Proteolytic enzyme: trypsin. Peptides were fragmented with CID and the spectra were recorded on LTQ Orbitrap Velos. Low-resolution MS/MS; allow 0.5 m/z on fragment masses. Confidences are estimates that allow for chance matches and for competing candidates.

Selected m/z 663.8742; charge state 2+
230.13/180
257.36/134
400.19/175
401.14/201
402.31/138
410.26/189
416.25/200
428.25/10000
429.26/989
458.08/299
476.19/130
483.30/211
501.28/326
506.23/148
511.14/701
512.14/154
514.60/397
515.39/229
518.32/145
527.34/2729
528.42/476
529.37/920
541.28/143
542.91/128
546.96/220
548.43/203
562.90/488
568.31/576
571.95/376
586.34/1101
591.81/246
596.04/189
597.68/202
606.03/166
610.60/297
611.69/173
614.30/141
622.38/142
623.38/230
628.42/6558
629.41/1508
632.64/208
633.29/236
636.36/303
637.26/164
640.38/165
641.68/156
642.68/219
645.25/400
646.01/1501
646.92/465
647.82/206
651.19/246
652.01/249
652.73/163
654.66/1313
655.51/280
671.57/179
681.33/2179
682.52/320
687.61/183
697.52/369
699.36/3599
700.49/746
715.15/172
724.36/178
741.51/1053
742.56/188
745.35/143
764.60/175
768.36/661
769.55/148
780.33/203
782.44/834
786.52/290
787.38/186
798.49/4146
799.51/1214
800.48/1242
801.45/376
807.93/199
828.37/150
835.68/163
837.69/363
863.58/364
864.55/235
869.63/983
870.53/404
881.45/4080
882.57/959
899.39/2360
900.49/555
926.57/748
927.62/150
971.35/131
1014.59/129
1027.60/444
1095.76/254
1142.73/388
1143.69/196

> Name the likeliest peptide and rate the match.
1. AIDTGAGITVPVGR - secure, 99%

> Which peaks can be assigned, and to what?
* 428.25 = y4
* 628.42 = y6
* 798.49 = y8
* 881.45 = b10-H2O
* 699.36 = b8
* 527.34 = y5
* 899.39 = b10
* 681.33 = b8-H2O
* 629.41 = y6 isotope
* 654.66 = p-H2O++
* 800.48 = b9
* 799.51 = y8 isotope
* 586.34 = b7
* 741.51 = y7
* 429.26 = y4 isotope
* 869.63 = y9
* 882.57 = b10-H2O isotope
* 529.37 = b6
* 782.44 = b9-H2O
* 926.57 = y10
* 700.49 = b8 isotope
* 568.31 = b7-H2O
* 900.49 = b10 isotope
* 528.42 = y5 isotope
* 1027.60 = y11
* 870.53 = y9 isotope
* 1142.73 = y12
* 571.95 = y12++
* 801.45 = b9 isotope
* 501.28 = a6
* 682.52 = b8-H2O isotope
* 1095.76 = b12
* 401.14 = b4
* 1143.69 = y12 isotope
* 742.56 = y7 isotope
* 927.62 = y10 isotope

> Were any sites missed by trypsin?
Missed sites: 0.

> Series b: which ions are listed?
b4, b6, b7, b8, b9, b10 and b12.